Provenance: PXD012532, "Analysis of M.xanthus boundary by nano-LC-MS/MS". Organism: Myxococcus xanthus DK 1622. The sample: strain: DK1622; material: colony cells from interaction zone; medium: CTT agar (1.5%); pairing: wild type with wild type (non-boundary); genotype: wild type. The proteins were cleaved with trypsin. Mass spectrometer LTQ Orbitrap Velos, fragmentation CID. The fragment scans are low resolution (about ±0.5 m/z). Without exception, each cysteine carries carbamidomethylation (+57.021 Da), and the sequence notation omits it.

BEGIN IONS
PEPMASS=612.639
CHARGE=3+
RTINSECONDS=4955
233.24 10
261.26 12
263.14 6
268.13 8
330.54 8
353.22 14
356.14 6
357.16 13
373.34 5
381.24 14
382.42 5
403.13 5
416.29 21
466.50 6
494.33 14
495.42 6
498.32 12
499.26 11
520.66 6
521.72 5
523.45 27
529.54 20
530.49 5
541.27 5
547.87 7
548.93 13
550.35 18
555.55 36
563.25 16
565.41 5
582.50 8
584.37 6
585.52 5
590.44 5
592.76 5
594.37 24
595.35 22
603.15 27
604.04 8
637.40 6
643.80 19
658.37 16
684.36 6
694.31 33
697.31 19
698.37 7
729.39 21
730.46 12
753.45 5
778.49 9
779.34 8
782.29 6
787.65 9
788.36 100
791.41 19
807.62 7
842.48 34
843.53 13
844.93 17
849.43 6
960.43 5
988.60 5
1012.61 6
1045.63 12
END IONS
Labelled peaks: y3 +EVR 403.13 | y4 +F 550.35 | y6 +EV 778.49 | y7 +A 849.43 | y9 +PV 1045.63 | y9^2 523.45 | y11^2 +PM 637.40 | b6 563.25 | b8 +PM 791.41 | b10^2 +PV 494.33 | b12^2 +AE 594.37 | b13^2 +V 643.80
Proposed peptides:
1) HAPGEAPMPVAEVFEVR [high]
Mods: none
Cleavages seen: 7 of 16
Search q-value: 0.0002
Protein: SnoaL-like domain-containing protein (MXAN_2409, Q1D9P4)
Protein positions: 92-108
Taxon: Myxococcus xanthus
Observed mass: 1834.895 Da
Stretches of unproven order: H1-A6, P7-M8, P9-V10, E15-R17